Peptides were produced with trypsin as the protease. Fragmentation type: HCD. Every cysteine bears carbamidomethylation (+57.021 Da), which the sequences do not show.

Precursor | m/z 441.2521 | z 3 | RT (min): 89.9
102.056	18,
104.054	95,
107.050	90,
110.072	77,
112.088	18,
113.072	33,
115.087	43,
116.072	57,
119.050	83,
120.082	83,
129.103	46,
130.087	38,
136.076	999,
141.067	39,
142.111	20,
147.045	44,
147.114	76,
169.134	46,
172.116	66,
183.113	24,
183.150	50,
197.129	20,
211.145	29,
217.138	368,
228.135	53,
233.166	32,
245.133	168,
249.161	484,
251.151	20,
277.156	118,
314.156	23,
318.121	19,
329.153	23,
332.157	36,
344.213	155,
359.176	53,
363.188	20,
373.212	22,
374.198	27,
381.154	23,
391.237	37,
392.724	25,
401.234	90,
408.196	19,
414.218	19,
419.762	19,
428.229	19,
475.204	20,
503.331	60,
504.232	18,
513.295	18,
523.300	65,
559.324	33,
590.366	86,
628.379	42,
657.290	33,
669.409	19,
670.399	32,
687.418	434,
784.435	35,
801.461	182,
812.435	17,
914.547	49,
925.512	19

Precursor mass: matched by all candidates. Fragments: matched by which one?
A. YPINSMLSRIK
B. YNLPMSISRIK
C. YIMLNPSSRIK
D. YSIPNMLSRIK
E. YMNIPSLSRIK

Answer: C

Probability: 99%
Marked peaks: 147.114 (y(1)), 503.331 (y(4)), 590.366 (y(5)), 687.418 (y(6)), 344.213 (y(6)^2), 801.461 (y(7)), 401.234 (y(7)^2), 914.547 (y(8)), 523.300 (y(9)^2), 277.156 (b(2)), 408.196 (b(3)), 129.103 (y(1)-18), 130.087 (y(1)-17), 669.409 (y(6)-18), 784.435 (y(7)-17), 392.724 (y(7)-17^2), 249.161 (a(2)), 217.138 (internal-IM-28), 228.135 (internal-LN), 245.133 (internal-IM), 359.176 (internal-MLN), 428.229 (internal-PSSR), 104.054 (immonium M), 112.088 (immonium R-17), 136.076 (immonium Y)